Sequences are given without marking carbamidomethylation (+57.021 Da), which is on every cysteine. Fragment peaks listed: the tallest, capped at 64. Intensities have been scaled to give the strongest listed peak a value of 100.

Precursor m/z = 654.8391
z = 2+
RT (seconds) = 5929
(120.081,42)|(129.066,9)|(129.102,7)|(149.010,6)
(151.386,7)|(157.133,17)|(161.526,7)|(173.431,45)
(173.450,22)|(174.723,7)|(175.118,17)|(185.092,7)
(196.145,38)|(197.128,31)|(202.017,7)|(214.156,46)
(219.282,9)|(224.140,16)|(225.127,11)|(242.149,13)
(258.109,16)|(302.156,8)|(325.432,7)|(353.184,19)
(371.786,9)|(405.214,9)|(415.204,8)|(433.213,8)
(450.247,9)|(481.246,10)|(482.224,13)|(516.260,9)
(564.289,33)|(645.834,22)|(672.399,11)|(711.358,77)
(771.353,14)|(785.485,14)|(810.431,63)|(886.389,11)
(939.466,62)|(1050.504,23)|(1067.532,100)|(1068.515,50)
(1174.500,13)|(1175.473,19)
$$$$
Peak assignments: 175.118 is y1 +R, 450.247 is y3 +QF, 564.289 is y4 +N, 711.358 is y5 +F, 810.431 is y6 +V, 939.466 is y7 +E, 1067.532 is y8 +Q, 242.149 is b2 +QI, 433.213 is y3-NH3, 1050.504 is y8-NH3, 224.140 is b2-H2O, 225.127 is b2-NH3, 353.184 is b3-NH3, 481.246 is b4-H2O, 482.224 is b4-NH3, 214.156 is a2, 645.834 is p-H2O^2, 258.109 is QE internal, 120.081 is F immonium
Match: QIQEVFNQFR
Match confidence: high, 99%
Modified residues: none; Precursor mass error: +1.1 ppm; Backbone bonds with an ion: 7 of 9; Protein: Kinesin-like protein KIF9 (Kif9, Q9WV04); Protein positions: 417-426; Organism: Mus musculus; Residues the ladder does not order: Q1-I2, Q8-F9

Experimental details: In terms of species, the sample is from Mus musculus. Sample conditions: material: testis lysate; treatment: SLX/SLXL1 antibody immunoprecipitation. The protein sample was treated with trypsin for digestion. Precursors were fragmented using HCD.